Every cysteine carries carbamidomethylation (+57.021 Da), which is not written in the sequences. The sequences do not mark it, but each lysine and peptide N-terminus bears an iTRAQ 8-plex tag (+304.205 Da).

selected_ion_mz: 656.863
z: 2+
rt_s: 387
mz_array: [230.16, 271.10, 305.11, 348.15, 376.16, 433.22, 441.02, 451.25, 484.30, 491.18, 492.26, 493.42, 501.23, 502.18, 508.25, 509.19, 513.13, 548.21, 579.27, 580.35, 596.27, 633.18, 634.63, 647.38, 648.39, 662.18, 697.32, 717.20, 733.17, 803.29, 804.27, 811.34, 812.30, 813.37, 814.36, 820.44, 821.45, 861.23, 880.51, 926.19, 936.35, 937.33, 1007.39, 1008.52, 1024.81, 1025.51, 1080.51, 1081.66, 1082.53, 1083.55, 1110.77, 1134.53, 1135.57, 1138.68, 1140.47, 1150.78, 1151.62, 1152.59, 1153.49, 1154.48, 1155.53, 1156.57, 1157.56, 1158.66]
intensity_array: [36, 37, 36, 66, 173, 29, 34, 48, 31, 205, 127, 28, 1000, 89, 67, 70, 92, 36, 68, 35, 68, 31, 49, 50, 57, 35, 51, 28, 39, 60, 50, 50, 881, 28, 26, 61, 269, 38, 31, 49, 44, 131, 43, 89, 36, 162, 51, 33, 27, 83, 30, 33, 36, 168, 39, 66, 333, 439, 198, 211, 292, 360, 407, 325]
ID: AGYTDNVIR (99%)
Explained intensity: 39%; Bond coverage: 7 of 8; Protein: Small ribosomal subunit protein RACK1 (ASC1, P38011); Organism: Saccharomyces cerevisiae; Specificity: one end was not made by the enzyme; Stretches of unproven order: N6-V7
Ion assignments:
501.23	y4+
812.30	b5+
376.16	b1+
1138.68	b8+
1025.51	b7+
937.33	y8+
1008.52	b7-NH3+
502.18	y4+ 13C
596.27	b3+
348.15	a1+
697.32	b4+
1007.39	b7-H2O+
271.10	y2-NH3+
880.51	y7+
484.30	y4-NH3+
433.22	b2+
813.37	b5+ 13C

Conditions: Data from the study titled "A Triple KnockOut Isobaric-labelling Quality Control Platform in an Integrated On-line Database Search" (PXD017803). Biological source: Saccharomyces cerevisiae. Proteins were cut into peptides with trypsin. Precursors were fragmented using CID. Fragment tolerance: 0.5 m/z.